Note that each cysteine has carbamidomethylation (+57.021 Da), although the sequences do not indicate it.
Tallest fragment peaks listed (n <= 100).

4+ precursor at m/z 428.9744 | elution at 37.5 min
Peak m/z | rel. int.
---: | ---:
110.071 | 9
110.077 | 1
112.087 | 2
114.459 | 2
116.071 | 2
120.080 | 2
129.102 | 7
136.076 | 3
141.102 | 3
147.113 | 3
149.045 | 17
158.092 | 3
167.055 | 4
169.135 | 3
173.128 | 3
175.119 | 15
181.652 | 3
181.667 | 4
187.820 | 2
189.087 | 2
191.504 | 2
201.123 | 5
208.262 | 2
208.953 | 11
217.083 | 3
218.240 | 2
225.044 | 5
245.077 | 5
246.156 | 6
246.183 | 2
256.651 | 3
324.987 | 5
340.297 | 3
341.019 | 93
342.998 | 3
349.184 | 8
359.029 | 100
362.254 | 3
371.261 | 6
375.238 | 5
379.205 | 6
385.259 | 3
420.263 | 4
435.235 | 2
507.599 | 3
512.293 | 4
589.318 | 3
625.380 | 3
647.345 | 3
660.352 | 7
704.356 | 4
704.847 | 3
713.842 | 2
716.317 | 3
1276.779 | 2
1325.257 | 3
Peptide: KIDSDREPM(+15.99)IHTVR
Confidence in the match: 0.90
Not ruled out: n/a
Modified residues: oxidation on M9
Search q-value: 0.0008
Protein: Transcriptional regulatory protein TrcR (trcR, L7N689)
Protein positions: 234-247
Protein's organism: Mycobacterium tuberculosis
Neutral mass: 1711.868 Da
Order not fixed by the main ion series: K1-E7, P8-M9, T12-V13
Identified fragments: 175.119 [y1], 110.071 [imm H], 349.184 [b6-H2O²⁺], 375.238 [y3], 512.293 [y4], 256.651 [y4²⁺], 158.092 [y1-NH3], 625.380 [y5], 435.235 [y7²⁺], 112.087 [imm R-NH3]

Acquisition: Source organism: Mycobacterium tuberculosis H37Rv. Protein digestion was performed with trypsin. The measurements were made on Orbitrap Eclipse.